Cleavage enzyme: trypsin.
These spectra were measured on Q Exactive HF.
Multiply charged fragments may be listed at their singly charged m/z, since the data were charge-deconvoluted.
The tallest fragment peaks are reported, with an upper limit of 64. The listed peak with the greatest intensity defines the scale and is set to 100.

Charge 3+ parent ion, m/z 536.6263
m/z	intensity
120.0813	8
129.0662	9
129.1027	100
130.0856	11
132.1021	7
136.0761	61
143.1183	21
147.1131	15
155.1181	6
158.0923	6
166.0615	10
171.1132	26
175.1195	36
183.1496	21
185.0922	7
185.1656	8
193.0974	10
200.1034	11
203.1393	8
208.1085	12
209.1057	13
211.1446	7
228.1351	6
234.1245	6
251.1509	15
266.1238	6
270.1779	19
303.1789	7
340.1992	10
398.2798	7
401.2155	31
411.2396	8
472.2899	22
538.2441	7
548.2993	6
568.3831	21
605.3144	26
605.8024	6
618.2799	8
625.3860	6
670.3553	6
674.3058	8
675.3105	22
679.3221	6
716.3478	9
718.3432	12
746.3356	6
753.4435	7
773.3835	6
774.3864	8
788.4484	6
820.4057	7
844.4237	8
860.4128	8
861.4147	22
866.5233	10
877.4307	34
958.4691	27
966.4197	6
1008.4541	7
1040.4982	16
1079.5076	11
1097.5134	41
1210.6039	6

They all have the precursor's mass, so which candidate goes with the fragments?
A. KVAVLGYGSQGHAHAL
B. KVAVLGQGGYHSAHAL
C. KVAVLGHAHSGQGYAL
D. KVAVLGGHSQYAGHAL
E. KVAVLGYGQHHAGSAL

A, sequence KVAVLGYGSQGHAHAL. Matching the b and y ions to the spectrum gives 14 for A, 10 for B, 8 for C, 9 for D and 10 for E.

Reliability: almost certain, 99%
Fragment assignments:
y1 132.1021
imm Y 136.0761
y2 203.1393
b2-NH3 211.1446
internal GHA 266.1238
y3 340.1992
b4 398.2798
y4 411.2396
y5 548.2993
b6 568.3831
y6 605.3144
y12^2 605.8024
y7-NH3 716.3478
y8 820.4057
y9-NH3 860.4128
y9 877.4307
y10 1040.4982
y11-H2O 1079.5076
y11 1097.5134
y12 1210.6039